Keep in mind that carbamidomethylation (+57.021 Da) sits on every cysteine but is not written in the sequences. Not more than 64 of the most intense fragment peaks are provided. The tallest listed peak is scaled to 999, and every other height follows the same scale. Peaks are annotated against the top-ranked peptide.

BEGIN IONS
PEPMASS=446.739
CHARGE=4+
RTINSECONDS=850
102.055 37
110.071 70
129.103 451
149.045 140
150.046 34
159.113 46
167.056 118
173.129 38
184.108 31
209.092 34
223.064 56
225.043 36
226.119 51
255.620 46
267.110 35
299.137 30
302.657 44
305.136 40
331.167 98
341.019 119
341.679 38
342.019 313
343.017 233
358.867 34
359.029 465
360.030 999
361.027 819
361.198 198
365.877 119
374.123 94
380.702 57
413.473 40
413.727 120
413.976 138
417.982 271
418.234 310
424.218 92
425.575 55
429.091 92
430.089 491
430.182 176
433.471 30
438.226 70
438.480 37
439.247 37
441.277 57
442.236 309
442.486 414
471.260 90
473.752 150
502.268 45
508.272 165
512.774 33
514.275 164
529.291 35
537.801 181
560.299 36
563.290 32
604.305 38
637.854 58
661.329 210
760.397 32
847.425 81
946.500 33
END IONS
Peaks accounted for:
102.055 immonium E
110.071 immonium H
226.119 b2-H2O
255.620 b4 2+
299.137 b5 2+
302.657 y5 2+
331.167 y6 2+
358.867 y10 3+
380.702 y7 2+
417.982 y15 4+
418.234 y15 4+ iso1
424.218 y8 2+
425.575 y12 3+
442.236 parent-H2O 4+
442.486 parent-NH3 4+
471.260 y13 3+
473.752 y9 2+
512.774 b9 2+
514.275 y14 3+
529.291 y10-NH3 2+
537.801 y10 2+
604.305 y5
637.854 y12 2+
661.329 y6
760.397 y7
847.425 y8
946.500 y9
Ranking: {"DKEHSIKVSVGGEKRD": "99%"}
PTMs: none | Formula: C74H126N24O27 | Calculated mass: 1782.9224 Da | From protein: Complement factor B (CFB, P00751) | Position in protein: 532-547 | Taxon: Homo sapiens | Order not shown by the fragments: G12-D16

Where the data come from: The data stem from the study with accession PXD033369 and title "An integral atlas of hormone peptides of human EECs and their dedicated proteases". The sample comes from Homo sapiens. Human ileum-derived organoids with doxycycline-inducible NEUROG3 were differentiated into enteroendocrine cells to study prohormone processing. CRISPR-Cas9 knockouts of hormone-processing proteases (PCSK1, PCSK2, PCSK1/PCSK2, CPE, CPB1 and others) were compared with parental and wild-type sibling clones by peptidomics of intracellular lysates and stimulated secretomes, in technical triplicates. Lysates: urea lysis, methanol/chloroform peptide extraction; supernatants acidified. Reduction/alkylation, Oasis HLB SPE. Nano-LC C18 (Poroshell 50 cm), 95 min gradient, Orbitrap Exploris 480 DDA, stepped HCD. Sample conditions: genotype: wild type. Protease digestion: not performed. Measurements were performed with Orbitrap Exploris 480 as the instrument.